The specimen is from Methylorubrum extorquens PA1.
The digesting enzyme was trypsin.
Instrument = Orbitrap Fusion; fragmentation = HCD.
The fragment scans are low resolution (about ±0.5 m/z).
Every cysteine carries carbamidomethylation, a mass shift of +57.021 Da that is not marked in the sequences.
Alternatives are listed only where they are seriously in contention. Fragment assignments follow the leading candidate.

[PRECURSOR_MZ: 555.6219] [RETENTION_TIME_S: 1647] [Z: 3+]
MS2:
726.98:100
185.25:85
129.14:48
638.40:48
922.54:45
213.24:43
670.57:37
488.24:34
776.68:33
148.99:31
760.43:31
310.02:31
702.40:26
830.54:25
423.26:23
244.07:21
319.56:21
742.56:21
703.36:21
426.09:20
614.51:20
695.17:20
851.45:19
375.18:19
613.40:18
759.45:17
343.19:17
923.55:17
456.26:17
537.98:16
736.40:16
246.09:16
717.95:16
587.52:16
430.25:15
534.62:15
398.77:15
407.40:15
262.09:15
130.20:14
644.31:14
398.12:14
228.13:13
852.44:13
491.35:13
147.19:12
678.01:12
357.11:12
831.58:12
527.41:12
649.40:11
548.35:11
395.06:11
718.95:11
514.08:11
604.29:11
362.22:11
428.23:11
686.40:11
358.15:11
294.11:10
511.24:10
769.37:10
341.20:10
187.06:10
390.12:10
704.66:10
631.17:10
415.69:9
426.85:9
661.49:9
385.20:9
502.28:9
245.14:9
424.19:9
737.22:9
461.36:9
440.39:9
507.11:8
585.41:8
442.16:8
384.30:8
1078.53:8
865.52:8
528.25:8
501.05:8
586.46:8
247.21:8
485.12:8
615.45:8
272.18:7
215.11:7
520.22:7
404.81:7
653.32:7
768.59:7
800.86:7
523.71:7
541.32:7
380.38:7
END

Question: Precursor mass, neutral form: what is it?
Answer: Multiplying (m/z − 1.00728) by 3 gives a neutral mass of 1663.844 Da.

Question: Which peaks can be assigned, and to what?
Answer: y1 +K (147.19) | y3 +SK (362.22) | y5 +AD (548.35) | y6 +T (649.40) | y7 +S (736.40) | y8 +E (865.52) | y9 +G (922.54) | y10++ +V (511.24) | y11 +G (1078.53) | y12++ +M[Oxidation] (613.40) | y13++ +N (670.57) | y14++ +I (726.98) | y14+++ (485.12) | y15++ +V (776.68) | b2 +IV (213.24) | b4 +IN (440.39) | b6 +M[Oxidation]G (644.31) | y1-H2O (129.14) | b4-NH3 (423.26) | a2 (185.25) | y7 M+1 (737.22) | y9 M+1 (923.55)

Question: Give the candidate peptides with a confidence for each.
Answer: IVINM[Oxidation]GVGESTADSKK
Certainty: 99%
Also possible: none

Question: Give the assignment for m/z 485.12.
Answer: The m/z 485.12 peak is y14+++, meaning the last 14 residues (INMGVGESTADSKK), charge 3+.

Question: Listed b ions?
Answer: b2, b4 and b6.